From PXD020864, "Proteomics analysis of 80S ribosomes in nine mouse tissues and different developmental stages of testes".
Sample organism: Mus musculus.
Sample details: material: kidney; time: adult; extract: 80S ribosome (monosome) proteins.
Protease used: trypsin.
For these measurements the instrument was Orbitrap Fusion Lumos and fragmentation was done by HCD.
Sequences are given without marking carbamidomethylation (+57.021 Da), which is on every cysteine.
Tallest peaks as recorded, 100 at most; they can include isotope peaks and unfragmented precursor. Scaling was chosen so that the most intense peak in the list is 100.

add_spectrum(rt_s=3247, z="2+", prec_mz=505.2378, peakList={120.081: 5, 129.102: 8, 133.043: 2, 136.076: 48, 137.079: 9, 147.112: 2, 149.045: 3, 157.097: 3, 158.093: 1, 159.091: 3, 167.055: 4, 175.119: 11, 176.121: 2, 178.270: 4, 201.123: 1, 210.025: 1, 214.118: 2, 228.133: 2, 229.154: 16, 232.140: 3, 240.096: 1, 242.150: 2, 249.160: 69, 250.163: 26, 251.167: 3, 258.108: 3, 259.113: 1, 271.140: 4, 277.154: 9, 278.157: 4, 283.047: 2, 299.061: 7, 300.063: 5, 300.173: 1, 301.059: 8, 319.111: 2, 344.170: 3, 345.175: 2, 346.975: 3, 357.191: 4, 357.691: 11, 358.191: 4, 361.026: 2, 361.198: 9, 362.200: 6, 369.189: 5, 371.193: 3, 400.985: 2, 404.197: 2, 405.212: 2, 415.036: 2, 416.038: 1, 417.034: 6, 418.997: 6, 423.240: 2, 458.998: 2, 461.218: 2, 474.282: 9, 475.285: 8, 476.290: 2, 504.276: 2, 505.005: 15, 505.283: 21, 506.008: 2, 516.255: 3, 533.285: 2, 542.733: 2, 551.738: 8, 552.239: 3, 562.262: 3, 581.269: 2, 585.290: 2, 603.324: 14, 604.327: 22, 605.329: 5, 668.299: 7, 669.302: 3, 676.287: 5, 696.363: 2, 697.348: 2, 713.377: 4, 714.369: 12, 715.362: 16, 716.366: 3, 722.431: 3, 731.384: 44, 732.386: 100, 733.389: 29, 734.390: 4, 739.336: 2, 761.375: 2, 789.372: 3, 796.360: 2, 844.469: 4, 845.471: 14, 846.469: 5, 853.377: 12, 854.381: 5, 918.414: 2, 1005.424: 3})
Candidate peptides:
1. (+43.01)-LGGASSFDGR - tentative
Precursor neutral mass: 1008.461 Da
Ion assignments: 175.119 -> y1, 232.140 -> y2, 581.269 -> y5, 668.299 -> y6, 739.336 -> y7, 796.360 -> y8, 853.377 -> y9, 157.097 -> b1, 214.118 -> b2, 271.140 -> b3, 158.093 -> y1-NH3, 129.102 -> a1, 120.081 -> immonium F, 176.121 -> y1 M+1, 669.302 -> y6 M+1, 854.381 -> y9 M+1